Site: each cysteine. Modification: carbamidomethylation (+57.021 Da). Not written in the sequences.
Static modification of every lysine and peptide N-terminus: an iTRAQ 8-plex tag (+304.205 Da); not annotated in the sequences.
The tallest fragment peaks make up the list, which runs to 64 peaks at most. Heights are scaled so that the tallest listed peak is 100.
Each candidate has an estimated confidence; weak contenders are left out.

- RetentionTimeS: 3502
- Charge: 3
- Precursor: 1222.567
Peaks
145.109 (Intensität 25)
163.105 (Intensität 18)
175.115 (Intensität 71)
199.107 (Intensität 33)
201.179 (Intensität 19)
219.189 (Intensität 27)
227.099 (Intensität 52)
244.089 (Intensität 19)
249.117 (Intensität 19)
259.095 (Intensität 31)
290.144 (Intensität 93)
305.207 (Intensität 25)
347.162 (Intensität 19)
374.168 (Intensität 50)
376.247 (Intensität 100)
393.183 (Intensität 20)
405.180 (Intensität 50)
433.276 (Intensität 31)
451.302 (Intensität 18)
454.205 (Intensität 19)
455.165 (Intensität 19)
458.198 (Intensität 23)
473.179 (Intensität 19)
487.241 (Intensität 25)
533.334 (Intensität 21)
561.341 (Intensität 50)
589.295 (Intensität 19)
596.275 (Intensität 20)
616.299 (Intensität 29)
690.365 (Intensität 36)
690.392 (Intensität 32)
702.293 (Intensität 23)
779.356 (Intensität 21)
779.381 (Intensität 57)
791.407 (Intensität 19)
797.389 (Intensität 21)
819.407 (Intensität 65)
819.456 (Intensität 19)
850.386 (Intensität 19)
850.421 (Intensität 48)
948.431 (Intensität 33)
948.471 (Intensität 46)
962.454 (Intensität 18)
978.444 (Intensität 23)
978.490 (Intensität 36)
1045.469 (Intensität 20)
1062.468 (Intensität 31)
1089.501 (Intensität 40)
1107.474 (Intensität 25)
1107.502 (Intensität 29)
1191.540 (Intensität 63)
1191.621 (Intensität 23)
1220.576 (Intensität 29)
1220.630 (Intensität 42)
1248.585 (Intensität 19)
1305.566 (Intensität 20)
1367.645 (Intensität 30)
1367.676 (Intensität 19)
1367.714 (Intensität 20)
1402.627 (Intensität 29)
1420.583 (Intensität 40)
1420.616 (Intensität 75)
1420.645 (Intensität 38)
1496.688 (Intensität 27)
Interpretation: AGQEEENEGGNIFSGFTPEFLEQAFQVDDR as its M+1 isotope
Estimated confidence: 0.70
Alternative assignments: AGQEEEDEGGNIFSGFTPEFLEQAFQVDDR - 0.15
Measured neutral mass: 3664.679 Da (M+1 peak)
Fragment ions, assuming the first: 175.115 = y1, 199.107 = int(TP), 227.099 = int(PE), 244.089 = int(EN), 290.144 = y2, 374.168 = int(PEF), 376.247 = b1, 405.180 = y3, 433.276 = b2, 533.334 = a3, 690.365 = b4, 779.356 = y6, 797.389 = y13(2+), 819.407 = b5, 850.421 = y7, 948.471 = b6, 978.444 = y8, 1045.469 = b7-NH3, 1089.501 = y9-H2O, 1107.502 = y9, 1191.540 = b8, 1220.576 = y10, 1248.585 = b9, 1305.566 = b10, 1367.645 = y11, 1402.627 = b11-NH3, 1496.688 = y12

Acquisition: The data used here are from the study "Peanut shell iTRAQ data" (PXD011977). Sample from Arachis hypogaea. Sample conditions: run type: fraction series; material: shell; extract: high-pH reversed-phase peptide fraction; itraq channels: mixed treatment conditions. Digestion of the proteins employed trypsin. Analysis was carried out on TripleTOF 5600.